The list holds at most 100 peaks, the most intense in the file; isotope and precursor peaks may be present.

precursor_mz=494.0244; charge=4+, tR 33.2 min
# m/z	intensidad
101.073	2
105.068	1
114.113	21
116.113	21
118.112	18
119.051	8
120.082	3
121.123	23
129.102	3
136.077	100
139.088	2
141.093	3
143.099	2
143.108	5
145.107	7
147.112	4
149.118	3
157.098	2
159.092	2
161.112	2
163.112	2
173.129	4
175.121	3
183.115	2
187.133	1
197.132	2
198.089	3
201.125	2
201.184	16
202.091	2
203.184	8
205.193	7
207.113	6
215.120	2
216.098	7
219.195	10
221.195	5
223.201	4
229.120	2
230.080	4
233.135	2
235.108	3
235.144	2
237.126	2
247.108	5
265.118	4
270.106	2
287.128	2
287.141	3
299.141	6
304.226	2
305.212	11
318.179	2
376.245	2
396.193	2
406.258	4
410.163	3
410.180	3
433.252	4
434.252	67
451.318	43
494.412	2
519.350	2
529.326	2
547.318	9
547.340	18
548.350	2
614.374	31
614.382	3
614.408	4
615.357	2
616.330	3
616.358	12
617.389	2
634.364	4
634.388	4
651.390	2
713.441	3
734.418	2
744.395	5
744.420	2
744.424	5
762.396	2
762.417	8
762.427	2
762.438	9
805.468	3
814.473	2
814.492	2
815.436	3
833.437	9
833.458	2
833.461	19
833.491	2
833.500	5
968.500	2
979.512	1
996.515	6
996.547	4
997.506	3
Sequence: (itraq8)-EISQAYYTVYK(itraq8)
ID confidence: firm, 99%
Alternatives: n/a
Modified residues: an iTRAQ 8-plex tag on the N-terminus and an iTRAQ 8-plex tag on K11
Molecular formula: C78[13C]14H141N19[15N]2O26
Monoisotopic mass: 1972.0767 Da
Precursor error: -4.2 ppm
Share of listed intensity explained: 56%
Bonds covered: 10 of 10
Protein: Annexin (ANXA3, A0ABI7Z9A7)
Position in protein: 273-283
Taxon: Felis catus
Order not fixed by the main ion series: none
Peak labels: [(114.113, "reporter ion"), (116.113, "reporter ion"), (118.112, "reporter ion"), (136.077, "imm(Y)"), (207.113, "AY-CO internal"), (216.098, "SQ internal"), (235.108, "AY internal"), (247.108, "YT-H2O internal"), (265.118, "YT internal"), (305.212, "tag ion"), (406.258, "a1"), (434.252, "b1"), (451.318, "y1"), (519.350, "a2"), (529.326, "b2-H2O"), (547.340, "b2"), (614.382, "y2"), (616.358, "b3-H2O"), (634.364, "b3"), (713.441, "y3"), (744.420, "b4-H2O"), (762.427, "b4"), (805.468, "a5"), (814.492, "y4"), (815.436, "b5-H2O"), (833.461, "b5"), (979.512, "b6-NH3"), (996.515, "b6")]

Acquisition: Source species: Felis catus. Experimental condition: time: 7 days post-infection. The digesting enzyme was trypsin. The data come from TripleTOF 5600.